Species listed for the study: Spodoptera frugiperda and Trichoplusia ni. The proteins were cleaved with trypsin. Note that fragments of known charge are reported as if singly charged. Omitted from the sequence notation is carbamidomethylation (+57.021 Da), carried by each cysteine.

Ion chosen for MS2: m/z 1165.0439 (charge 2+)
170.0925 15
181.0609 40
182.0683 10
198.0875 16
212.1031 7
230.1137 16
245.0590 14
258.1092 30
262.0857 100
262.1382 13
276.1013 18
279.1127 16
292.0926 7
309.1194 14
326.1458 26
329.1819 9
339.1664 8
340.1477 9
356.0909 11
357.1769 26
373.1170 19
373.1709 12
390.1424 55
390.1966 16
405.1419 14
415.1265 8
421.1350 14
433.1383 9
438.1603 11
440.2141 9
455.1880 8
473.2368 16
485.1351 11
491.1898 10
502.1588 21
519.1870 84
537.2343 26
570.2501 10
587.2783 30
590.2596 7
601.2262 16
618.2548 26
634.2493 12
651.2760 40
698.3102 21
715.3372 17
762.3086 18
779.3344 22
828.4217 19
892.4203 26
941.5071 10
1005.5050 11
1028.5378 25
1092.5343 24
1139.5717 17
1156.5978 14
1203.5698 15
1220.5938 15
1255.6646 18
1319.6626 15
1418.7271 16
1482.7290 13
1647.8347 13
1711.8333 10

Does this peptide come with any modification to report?
Yes. Modification list: oxidation on M2 and oxidation on M16.

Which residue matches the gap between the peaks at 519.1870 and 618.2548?
The separation is 99.0678, consistent with valine (V) at residue mass 99.0684.

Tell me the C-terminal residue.
Lysine (K)

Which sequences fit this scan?
NM[Oxidation]QEVTQYVQSLLQNM[Oxidation]QDK
How sure: near certain

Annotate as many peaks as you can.
- 262.1382: y2
- 390.1966: y3
- 537.2343: y4
- 651.2760: y5
- 779.3344: y6
- 892.4203: y7
- 1005.5050: y8
- 1092.5343: y9
- 1220.5938: y10
- 1319.6626: y11
- 1482.7290: y12
- 1711.8333: y14
- 262.0857: b2
- 390.1424: b3
- 519.1870: b4
- 618.2548: b5
- 373.1709: y3-17
- 473.2368: y4-64
- 587.2783: y5-64
- 634.2493: y5-17
- 715.3372: y6-64
- 762.3086: y6-17
- 828.4217: y7-64
- 941.5071: y8-64
- 1028.5378: y9-64
- 1156.5978: y10-64
- 1203.5698: y10-17
- 1255.6646: y11-64
- 1418.7271: y12-64
- 1647.8347: y14-64
- 198.0875: b2-64
- 245.0590: b2-17
- 326.1458: b3-64
- 373.1170: b3-17
- 455.1880: b4-64
- 502.1588: b4-17
- 601.2262: b5-17
- 491.1898: a4
- 590.2596: a5
- 212.1031: internal TQ-18
- 230.1137: internal TQ
- 258.1092: internal QE
- 276.1013: internal M[Oxidation]Q
- 329.1819: internal VTQ
- 339.1664: internal QEV-18
- 357.1769: internal QEV
- 405.1419: internal M[Oxidation]QE

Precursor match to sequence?
From the calculated m/z, 1165.0436, an error of +0.3 ppm follows.

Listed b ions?
b2, b3, b4 and b5.

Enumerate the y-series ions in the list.
y2, y3, y4, y5, y6, y7, y8, y9, y10, y11, y12 and y14.

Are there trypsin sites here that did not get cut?
It has none.